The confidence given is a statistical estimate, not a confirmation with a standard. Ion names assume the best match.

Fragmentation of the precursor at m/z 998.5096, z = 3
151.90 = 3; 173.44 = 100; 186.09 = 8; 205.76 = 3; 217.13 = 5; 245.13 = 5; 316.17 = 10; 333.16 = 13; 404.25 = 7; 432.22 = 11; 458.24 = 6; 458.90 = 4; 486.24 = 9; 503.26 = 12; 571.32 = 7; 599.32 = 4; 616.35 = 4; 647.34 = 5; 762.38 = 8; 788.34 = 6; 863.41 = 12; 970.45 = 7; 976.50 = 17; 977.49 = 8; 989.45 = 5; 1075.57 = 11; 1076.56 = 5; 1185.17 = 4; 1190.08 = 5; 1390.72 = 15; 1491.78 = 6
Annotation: 404.25 = y4; 647.34 = y6 +QD; 762.38 = y7 +D; 863.41 = y8 +T; 976.50 = y9 +I; 1075.57 = y10 +V; 1390.72 = y13 +PFA; 1491.78 = y14 +T; 186.09 = b2 +AN; 333.16 = b3 +F; 432.22 = b4 +V; 503.26 = b5 +A; 616.35 = b6 +I; 486.24 = b5-NH3; 599.32 = b6-NH3; 217.13 = PF-CO internal; 245.13 = PF internal; 316.17 = PFA internal
Putative IDs:
1) ANFVAIPTSAGTGSEVTPFAVITDQDTGVK (90%)
Modified residues: none; Monoisotopic mass: 2992.5029 Da; Precursor error: +1.3 ppm; Cleavages seen: 13 of 29; Protein: Aldehyde-alcohol dehydrogenase (adhE1, Q184F6); Protein positions: 594-623; Precursor neutral mass: 2992.507 Da; Order not fixed by the main ion series: A1-N2, P7-V16, P18-A20, Q25-D26, T27-K30

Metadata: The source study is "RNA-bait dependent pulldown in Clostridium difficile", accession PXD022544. The analysed material came from Clostridioides difficile 630. Conditions of this sample: strain: 630; material: cell lysate; extract: RNA-bait pull-down eluate (streptavidin beads). Digestion: trypsin. Fragmentation was carried out by HCD, with Orbitrap Fusion as the instrument.